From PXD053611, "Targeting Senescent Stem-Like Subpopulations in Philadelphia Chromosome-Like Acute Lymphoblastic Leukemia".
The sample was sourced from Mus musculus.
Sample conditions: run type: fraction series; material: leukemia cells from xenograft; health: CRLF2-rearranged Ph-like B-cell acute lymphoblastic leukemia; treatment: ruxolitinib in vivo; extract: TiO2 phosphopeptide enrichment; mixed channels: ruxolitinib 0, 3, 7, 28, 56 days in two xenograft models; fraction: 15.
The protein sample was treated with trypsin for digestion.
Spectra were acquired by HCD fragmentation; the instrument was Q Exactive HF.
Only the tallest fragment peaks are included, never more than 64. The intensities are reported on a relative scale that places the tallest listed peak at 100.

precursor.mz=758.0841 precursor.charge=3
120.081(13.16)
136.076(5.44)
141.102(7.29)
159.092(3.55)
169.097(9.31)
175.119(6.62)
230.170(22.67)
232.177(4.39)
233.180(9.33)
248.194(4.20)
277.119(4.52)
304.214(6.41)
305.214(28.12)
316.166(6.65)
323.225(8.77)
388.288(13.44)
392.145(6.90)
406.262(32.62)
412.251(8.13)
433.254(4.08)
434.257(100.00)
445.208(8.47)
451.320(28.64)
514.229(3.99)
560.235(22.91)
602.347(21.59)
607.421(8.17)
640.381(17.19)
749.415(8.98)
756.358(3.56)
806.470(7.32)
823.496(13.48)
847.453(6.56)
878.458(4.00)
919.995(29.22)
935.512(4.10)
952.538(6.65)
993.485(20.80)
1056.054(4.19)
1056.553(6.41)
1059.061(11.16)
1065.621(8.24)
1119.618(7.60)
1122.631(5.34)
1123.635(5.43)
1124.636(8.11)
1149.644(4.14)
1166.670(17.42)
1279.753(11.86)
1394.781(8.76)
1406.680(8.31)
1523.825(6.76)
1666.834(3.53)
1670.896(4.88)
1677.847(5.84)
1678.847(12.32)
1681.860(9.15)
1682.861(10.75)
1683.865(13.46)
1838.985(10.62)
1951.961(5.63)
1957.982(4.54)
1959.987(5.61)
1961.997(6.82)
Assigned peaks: y1 at 451.32, y2 at 607.42, y2++ at 304.21, y4 at 823.50, y4++ at 412.25, y5 at 952.54, y6 at 1065.62, y7 at 1166.67, y8 at 1279.75, y8++ at 640.38, y9 at 1394.78, y10 at 1523.83, y11 at 1670.90, y13 at 1838.99, y13++ at 920.00, b1 at 434.26, b3 at 602.35, b4 at 749.42, b5 at 878.46, b6 at 993.49, y4-NH3 at 806.47, y5-NH3 at 935.51, y7-NH3 at 1149.64, a1 at 406.26, int(PA-CO) at 141.10, int(PA) at 169.10, int(FE) at 277.12, int(PAF) at 316.17, int(FED) at 392.15, int(PAFE) at 445.21, int(PAFED) at 560.24, F immonium at 120.08, tag ion at 305.21
Proposed peptide: (tmtpro)-EPAFEDITLESERK(tmtpro)
Confidence: very strong, 99%
Alternative assignments: n/a
PTMs: a TMTpro tag on the N-terminus and a TMTpro tag on K14
Monoisotopic mass: 2271.2244 Da
Matched intensity: 68%
Protein: Pre-mRNA-processing factor 40 homolog A (Prpf40a, Q9R1C7)
Residues: 773-786
Organism: Mus musculus
Stretches of unproven order: P2-A3, S11-E12